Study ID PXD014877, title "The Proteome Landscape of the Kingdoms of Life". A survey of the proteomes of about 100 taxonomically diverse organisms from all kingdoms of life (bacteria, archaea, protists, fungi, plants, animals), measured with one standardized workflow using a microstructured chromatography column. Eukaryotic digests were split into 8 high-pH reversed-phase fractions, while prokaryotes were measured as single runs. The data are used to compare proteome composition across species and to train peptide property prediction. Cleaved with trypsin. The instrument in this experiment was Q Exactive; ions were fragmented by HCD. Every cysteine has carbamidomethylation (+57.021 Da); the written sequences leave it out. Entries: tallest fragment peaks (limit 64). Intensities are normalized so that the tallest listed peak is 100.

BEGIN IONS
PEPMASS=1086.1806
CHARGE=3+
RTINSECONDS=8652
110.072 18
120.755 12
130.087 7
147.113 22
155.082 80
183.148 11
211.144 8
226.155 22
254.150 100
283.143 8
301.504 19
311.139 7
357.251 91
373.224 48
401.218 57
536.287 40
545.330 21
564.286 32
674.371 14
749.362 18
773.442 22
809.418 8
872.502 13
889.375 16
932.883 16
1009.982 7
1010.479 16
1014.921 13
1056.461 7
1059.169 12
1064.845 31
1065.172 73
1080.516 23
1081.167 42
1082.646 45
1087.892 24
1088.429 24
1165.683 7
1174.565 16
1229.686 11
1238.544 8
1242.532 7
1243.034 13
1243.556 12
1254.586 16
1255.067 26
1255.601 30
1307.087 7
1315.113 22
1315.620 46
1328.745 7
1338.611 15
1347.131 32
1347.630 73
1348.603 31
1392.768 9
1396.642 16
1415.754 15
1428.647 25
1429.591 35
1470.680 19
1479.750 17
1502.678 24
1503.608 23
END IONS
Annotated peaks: 147.113 y(1)+, 357.251 y(3)+, 545.330 y(5)+, 674.371 y(6)+, 773.442 y(7)+, 872.502 y(8)+, 1082.646 y(10)+, 1229.686 y(11)+, 1392.768 y(12)+, 1009.982 y(18)++, 1174.565 y(21)++, 1254.586 y(22)++, 1347.131 y(24)++, 1428.647 y(25)++, 155.082 b(2)+, 254.150 b(3)+, 401.218 b(4)+, 564.286 b(5)+, 749.362 b(7)+, 1238.544 b(11)+, 889.375 b(16)++, 932.883 b(17)++, 1242.532 b(22)++, 130.087 y(1)-NH3+, 1165.683 y(11)-CH4SO+, 1328.745 y(12)-CH4SO+, 1338.611 y(24)-NH3++, 226.155 a(3)+, 373.224 a(4)+, 536.287 a(5)+, 1064.845 prec-CH4SO+++, 1080.516 prec-NH3+++, 183.148 internal PI-CO, 211.144 internal PI, 283.143 internal FY-CO, 311.139 internal FY, 110.072 imm H, 1010.479 y(18)++ isotope, 1065.172 prec-CH4SO+++ isotope, 1243.034 b(22)++ isotope, 1347.630 y(24)++ isotope
Potential peptides:
* PGVFYGQCSEICGANHSYM(ox)PIVVESTPLK 99%
Modifications: oxidation on M19 | Elemental formula: C143H218N36O45S3 | Monoisotopic mass: 3255.5039 Da | Mass error: +4.9 ppm | Observed mass: 3255.520 Da | Residues whose order the peaks leave open: P1-G2, G6-Q7, S9-I11, C12-H16, P20-I21, S25-T26, P27-L28